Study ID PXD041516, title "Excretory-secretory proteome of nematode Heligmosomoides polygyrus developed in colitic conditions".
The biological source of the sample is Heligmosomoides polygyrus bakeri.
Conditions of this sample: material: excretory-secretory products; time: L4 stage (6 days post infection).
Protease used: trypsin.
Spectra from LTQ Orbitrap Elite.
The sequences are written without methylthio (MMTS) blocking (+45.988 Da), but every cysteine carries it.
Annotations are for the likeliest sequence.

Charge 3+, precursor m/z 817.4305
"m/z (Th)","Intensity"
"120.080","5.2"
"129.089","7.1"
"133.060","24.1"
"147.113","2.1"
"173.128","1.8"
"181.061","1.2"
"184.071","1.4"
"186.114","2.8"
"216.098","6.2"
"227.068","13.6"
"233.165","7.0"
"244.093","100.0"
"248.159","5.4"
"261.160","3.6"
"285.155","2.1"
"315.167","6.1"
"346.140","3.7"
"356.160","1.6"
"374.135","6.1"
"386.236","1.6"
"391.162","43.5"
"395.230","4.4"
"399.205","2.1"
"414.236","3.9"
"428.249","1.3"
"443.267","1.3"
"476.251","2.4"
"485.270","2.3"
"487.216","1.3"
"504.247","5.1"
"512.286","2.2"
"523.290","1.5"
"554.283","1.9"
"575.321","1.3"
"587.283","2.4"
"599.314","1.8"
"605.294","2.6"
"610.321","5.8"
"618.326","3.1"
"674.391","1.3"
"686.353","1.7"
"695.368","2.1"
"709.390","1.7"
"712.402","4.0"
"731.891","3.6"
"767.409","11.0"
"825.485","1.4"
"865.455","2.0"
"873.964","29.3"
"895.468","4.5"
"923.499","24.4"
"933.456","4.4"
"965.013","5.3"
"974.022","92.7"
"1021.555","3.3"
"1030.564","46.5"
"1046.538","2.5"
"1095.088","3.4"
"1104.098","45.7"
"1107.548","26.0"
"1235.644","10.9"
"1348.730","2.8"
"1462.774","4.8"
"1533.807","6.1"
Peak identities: y1 147.113, y2 248.159, y3 395.230, y4 523.290, y5 610.321, y6 709.390, y7 895.468, y9 1107.548, y9++ 554.283, y10 1235.644, y10++ 618.326, y11 1348.730, y12 1462.774, y12++ 731.891, y13 1533.807, y13++ 767.409, y15++ 873.964, y16++ 923.499, y17++ 974.022, y18++ 1030.564, y19++ 1104.098, b2 244.093, b3 391.162, b4 504.247, b5 605.294, y15-NH3++ 865.455, y17-H2O++ 965.013, y18-H2O++ 1021.555, y19-H2O++ 1095.088, b2-NH3 227.068, b3-NH3 374.135, b4-NH3 487.216, b5-H2O 587.283, b6-H2O 686.353, a2 216.098, a4 476.251, int. FI-CO 233.165, int. FI 261.160, int. NVA 285.155, int. TVN 315.167, int. TVNV 414.236, int. ITVN 428.249, imm(F) 120.080
Leading candidate: DQFITVNVANIKPDWVSQFTK
Confidence in the match: 99%
Mods: none; Elemental formula: C113H172N28O33; Precursor mass error: +2.2 ppm; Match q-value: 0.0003; Precursor neutral mass: 2449.270 Da